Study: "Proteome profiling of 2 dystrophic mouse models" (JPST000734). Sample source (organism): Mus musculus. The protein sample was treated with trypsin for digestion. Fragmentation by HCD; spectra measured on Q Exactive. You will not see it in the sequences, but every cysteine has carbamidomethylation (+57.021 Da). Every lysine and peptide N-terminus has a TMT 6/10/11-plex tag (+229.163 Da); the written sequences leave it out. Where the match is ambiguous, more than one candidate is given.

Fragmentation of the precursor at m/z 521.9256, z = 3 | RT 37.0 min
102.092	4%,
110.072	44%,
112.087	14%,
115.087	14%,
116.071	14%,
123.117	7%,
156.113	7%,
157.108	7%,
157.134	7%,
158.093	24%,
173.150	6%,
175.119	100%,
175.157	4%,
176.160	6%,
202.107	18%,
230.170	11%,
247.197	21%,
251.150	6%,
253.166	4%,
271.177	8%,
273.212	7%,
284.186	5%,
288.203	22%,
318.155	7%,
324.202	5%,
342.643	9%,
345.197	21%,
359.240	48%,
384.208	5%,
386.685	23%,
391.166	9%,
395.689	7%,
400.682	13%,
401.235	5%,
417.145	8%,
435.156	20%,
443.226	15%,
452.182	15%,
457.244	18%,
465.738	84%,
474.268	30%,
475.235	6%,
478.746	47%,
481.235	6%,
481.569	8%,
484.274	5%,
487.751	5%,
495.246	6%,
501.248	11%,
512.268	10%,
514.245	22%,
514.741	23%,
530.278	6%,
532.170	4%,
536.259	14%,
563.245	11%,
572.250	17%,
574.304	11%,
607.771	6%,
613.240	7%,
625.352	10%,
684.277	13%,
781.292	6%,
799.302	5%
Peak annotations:
y1 175.119
y2 288.203
y3 359.240
y4 474.268
b1 345.197
b3 574.304
y1-18 157.108
y1-17 158.093
y2-17 271.177
y4-17 457.244
imm(H) 110.072
imm(R-17) 112.087
cleaved tag 230.170
Peptide candidates:
1) DTQLHLDDALR with a calcium ion in place of two protons (+37.947 Da) (unlocalised) (confidence 90%)
Measured neutral mass: 1562.755 Da